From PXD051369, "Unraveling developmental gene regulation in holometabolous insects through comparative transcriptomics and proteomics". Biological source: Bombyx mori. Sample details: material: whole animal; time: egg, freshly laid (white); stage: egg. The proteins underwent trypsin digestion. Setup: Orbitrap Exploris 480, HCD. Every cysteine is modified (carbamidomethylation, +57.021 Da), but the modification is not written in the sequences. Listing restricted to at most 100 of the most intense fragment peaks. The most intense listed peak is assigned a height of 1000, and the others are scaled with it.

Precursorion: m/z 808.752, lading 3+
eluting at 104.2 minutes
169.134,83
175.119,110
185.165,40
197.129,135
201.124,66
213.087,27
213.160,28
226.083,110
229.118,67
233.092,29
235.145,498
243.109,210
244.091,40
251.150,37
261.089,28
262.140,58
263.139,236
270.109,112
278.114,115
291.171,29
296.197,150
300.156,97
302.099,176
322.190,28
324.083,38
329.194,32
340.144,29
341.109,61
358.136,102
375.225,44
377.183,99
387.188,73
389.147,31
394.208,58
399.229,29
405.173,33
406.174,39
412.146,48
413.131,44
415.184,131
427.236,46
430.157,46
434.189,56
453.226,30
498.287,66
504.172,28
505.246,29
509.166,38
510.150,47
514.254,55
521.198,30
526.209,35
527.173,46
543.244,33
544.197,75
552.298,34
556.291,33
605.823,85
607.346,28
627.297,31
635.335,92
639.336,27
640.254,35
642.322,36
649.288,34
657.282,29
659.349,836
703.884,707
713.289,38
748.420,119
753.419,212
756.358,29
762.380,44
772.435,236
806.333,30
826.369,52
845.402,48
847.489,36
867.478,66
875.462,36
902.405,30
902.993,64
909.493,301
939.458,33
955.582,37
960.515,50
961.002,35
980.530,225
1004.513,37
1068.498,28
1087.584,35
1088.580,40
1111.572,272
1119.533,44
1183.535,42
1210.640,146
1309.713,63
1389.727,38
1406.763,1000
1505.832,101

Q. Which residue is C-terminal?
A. Arginine [R].

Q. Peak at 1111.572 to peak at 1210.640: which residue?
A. That is a gap of 99.068, so it matches valine (V) (residue mass 99.068).

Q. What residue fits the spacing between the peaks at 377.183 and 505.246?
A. The distance between the peaks is 128.063, which fits the residue mass of glutamine (Q), 128.059.

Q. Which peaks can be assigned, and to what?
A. {"int(VP-28)": 169.134, "y1": 175.119, "int(IV-28)": 185.165, "int(VP)": 197.129, "int(DI-28)": 201.124, "int(IV)": 213.160, "int(DI)": 229.118, "a2": 235.145, "int(NQ)": 243.109, "int(HL)": 251.150, "b2": 263.139, "int(YN)": 278.114, "int(VPV)": 296.197, "int(ADI)": 300.156, "int(DAD)": 302.099, "int(AHL)": 322.190, "int(MAH)": 340.144, "int(NQD)": 358.136, "b3": 377.183, "int(YNQ)": 406.174, "int(DADI)": 415.184, "int(PVVM)": 427.236, "int(QDAD)": 430.157, "b4": 505.246, "int(YNQD)": 521.198, "y11^2": 556.291, "y12^2": 605.823, "int(PVVMAH)": 635.335, "y7-17": 642.322, "y7": 659.349, "y14^2": 703.884, "y15^2": 753.419, "y8": 772.435, "b7": 806.333, "y17^2": 867.478, "y18^2": 902.993, "y9": 909.493, "y19^2": 960.515, "y10": 980.530, "y11": 1111.572, "y12": 1210.640, "y13": 1309.713, "y14-17": 1389.727, "y14": 1406.763, "y15": 1505.832}

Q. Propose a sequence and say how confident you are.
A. VYNQDADIVPVVMAHLPAGTSAR (confidence 99%)

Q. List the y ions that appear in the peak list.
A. y1, y7, y8, y9, y10, y11, y12, y13, y14, y15, y17, y18 and y19.

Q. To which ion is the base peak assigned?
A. m/z 1406.763 is identified as y14, representing the last 14 residues (PVVMAHLPAGTSAR), charge 1+.

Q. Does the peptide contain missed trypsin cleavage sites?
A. Missed cleavages: none.